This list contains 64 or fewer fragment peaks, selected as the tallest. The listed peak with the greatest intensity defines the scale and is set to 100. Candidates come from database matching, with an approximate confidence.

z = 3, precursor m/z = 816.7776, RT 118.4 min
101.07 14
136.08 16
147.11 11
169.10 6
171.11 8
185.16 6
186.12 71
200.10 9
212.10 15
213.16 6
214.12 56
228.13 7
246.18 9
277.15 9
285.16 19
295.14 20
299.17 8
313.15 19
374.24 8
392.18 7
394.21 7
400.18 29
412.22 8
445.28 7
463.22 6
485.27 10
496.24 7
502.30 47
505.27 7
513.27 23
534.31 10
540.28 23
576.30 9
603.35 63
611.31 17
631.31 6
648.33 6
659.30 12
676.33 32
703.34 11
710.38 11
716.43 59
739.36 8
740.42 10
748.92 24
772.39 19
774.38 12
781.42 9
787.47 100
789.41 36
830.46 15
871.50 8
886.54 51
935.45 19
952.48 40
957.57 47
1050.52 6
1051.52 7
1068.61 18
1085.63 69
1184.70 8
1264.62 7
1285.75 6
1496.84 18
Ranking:
- NVADLYLYPNTVQAVAITGAQVK	99%
Elemental formula: C111H178N28O34 | Theoretical neutral mass: 2447.3060 Da | Bonds covered: 20 of 22 | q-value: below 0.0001 | Observed mass: 2447.311 Da | Order taken from the database: N1-V2, P9-N10
What each peak is: 101.07 [imm. Q] | 136.08 [imm. Y] | 147.11 [y1+] | 171.11 [int(VA)] | 186.12 [a2+] | 200.10 [int(QA)] | 212.10 [int(PN)] | 214.12 [b2+] | 228.13 [int(VQ)] | 246.18 [y2+] | 277.15 [int(LY)] | 285.16 [b3+] | 295.14 [int(PNT-H2O)] | 299.17 [int(VQA)] | 313.15 [int(PNT)] | 374.24 [y3+] | 392.18 [int(DLY)] | 400.18 [b4+] | 412.22 [int(PNTV)] | 445.28 [y4+] | 463.22 [int(ADLY)] | 485.27 [y5-NH3+] | 496.24 [b5-NH3+] | 502.30 [y5+] | 505.27 [int(DLYL)] | 513.27 [b5+] | 534.31 [y11-H2O++] | 540.28 [int(PNTVQ)] | 603.35 [y6+] | 611.31 [int(PNTVQA)] | 648.33 [a6+] | 659.30 [b6-NH3+] | 676.33 [b6+] | 716.43 [y7+] | 740.42 [y15-NH3++] | 748.92 [y15++] | 772.39 [b7-NH3+] | 787.47 [y8+] | 789.41 [b7+] | 830.46 [y16++] | 886.54 [y9+] | 935.45 [b8-NH3+] | 952.48 [b8+] | 957.57 [y10+] | 1068.61 [y11-NH3+] | 1085.63 [y11+] | 1184.70 [y12+] | 1264.62 [b11+] | 1285.75 [y13+] | 1496.84 [y15+]

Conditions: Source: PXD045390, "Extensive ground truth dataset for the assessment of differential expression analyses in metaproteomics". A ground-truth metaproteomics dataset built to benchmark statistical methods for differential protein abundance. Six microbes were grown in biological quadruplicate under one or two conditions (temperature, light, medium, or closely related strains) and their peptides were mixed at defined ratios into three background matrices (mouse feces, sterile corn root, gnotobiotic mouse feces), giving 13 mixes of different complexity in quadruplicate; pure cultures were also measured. Peptides were produced with trypsin as the protease. Tandem mass spectra were obtained on Orbitrap Exploris 480 by means of HCD fragmentation.